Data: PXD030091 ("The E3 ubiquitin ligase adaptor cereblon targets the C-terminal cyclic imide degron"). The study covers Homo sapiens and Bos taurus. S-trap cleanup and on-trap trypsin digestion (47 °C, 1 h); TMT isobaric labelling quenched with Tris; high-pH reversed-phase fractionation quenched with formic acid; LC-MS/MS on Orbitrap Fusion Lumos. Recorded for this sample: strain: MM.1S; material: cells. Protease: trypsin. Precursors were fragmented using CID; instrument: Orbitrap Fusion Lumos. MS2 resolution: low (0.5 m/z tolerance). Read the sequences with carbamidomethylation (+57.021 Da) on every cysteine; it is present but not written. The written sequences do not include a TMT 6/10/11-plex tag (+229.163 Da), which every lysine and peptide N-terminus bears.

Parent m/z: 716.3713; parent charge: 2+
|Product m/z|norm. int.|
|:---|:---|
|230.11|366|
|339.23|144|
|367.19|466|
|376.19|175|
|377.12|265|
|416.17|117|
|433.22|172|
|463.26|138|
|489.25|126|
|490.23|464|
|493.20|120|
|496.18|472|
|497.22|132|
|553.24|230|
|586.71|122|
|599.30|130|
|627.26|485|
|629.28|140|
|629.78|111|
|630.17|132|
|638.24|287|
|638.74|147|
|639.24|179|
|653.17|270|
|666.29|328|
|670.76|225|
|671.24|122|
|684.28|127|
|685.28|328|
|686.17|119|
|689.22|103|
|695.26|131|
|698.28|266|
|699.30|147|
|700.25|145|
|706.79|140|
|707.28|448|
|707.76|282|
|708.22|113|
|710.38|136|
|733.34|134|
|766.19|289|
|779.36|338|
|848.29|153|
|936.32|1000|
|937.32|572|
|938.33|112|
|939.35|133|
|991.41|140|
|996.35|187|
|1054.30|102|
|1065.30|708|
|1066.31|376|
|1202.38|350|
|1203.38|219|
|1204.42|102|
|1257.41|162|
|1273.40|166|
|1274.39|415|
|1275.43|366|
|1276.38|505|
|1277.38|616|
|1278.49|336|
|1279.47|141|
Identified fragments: 493.20 = y5, 653.17 = y6, 766.19 = y7, 936.32 = y9, 1065.30 = y10, 367.19 = b1, 496.18 = b2, 553.24 = b3, 666.29 = b4, 779.36 = b5, 939.35 = b6, 996.35 = b7, 1257.41 = b10, 629.28 = b10++, 339.23 = a1, 638.24 = a4, 707.28 = precursor-H2O++, 497.22 = b2 13C, 937.32 = y9 13C, 1066.31 = y10 13C
Top hit: HEGILCGGFGR, confident
Modifications: only the fixed ones; Matched intensity: 42%; Bond coverage: 8 of 10; Measured neutral mass: 1430.728 Da